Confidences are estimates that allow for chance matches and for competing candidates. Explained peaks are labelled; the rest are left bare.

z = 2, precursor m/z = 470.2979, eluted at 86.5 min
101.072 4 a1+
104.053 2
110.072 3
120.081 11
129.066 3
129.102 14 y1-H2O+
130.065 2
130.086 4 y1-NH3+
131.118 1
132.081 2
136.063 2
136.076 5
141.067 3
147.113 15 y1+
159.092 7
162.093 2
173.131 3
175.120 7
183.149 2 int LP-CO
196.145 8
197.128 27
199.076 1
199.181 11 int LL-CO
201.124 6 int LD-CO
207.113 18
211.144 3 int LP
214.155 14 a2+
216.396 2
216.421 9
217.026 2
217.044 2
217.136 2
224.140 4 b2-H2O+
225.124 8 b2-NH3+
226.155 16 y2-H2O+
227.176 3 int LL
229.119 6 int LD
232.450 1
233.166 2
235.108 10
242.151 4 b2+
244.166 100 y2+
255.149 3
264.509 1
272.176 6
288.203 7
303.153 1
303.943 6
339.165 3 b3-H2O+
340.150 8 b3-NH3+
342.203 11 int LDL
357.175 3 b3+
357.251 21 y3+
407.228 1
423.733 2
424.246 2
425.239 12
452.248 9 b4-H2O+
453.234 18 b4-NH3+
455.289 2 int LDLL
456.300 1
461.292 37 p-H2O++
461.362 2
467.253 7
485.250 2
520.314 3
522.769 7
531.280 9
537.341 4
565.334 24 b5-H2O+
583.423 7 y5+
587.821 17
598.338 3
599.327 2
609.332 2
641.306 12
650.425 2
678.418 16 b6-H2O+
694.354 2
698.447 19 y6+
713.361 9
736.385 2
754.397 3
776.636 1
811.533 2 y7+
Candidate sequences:
* QLDLLLPK	99%
Formula: C44H78N10O12 | Bonds covered: 6 of 7 | Species: Mus musculus | Precursor neutral mass: 938.581 Da | Order not fixed by the main ion series: none

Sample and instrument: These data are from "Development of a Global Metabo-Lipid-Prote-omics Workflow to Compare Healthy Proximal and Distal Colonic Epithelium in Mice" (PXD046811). The sample is from Mus musculus. Recorded for this sample: genotype: wild type; health: healthy. The proteins had been digested by trypsin. Mass spectrometer Q Exactive HF-X, fragmentation HCD.